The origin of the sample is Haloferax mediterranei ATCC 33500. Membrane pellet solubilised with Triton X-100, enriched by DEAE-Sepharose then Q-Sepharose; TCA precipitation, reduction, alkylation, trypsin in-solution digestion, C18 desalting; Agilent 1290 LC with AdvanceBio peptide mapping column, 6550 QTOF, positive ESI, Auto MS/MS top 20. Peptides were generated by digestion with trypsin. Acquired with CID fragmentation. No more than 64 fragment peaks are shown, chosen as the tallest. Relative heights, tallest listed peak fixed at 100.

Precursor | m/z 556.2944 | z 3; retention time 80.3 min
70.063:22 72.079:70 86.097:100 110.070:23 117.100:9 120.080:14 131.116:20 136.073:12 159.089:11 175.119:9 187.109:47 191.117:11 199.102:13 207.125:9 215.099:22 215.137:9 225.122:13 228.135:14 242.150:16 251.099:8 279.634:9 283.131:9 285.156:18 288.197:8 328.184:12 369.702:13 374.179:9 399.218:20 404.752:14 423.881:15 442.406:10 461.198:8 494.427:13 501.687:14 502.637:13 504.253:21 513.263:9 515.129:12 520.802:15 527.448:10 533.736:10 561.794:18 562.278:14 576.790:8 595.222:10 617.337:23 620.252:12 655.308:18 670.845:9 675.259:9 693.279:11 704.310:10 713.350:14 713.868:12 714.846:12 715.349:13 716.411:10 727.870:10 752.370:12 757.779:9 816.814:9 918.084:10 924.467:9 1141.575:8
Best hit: LQVQGFYDVLGHYK
Confidence in the match: strong, 90%
Next best: none close
Chemical formula: C79H115N19O21
Intensity explained: 40%
Observed mass: 1665.861 Da
Order taken from the database: L1-Q2, V3-G5, F6-D8, G11-K14
Peaks accounted for:
70.063 22 ?
72.079 70 Imm-V
86.097 100 Imm-L/I
110.070 23 Imm-H
117.100 9 ?
120.080 14 Imm-F
131.116 20 ?
136.073 12 ?
159.089 11 ?
175.119 9 ?
187.109 47 ?
191.117 11 ?
199.102 13 ?
207.125 9 ?
215.099 22 ?
215.137 9 ?
225.122 13 b2-NH3
228.135 14 ?
242.150 16 b2
251.099 8 ?
279.634 9 ?
283.131 9 ?
285.156 18 int VQG
288.197 8 ?
328.184 12 int DVL
369.702 13 ?
374.179 9 ?
399.218 20 ?
404.752 14 ?
423.881 15 ?
442.406 10 ?
461.198 8 ?
494.427 13 ?
501.687 14 ?
502.637 13 ?
504.253 21 y4
513.263 9 ?
515.129 12 ?
520.802 15 ?
527.448 10 ?
533.736 10 ?
561.794 18 ?
562.278 14 y9-H2O 2+
576.790 8 ?
595.222 10 ?
617.337 23 y5
620.252 12 ?
655.308 18 y11-NH3 2+
670.845 9 b12-NH3 2+
675.259 9 ?
693.279 11 ?
704.310 10 ?
713.350 14 y12 2+
713.868 12 ?
714.846 12 ?
715.349 13 ?
716.411 10 y6
727.870 10 ?
752.370 12 b13-NH3 2+
757.779 9 ?
816.814 9 ?
918.084 10 ?
924.467 9 ?
1141.575 8 y9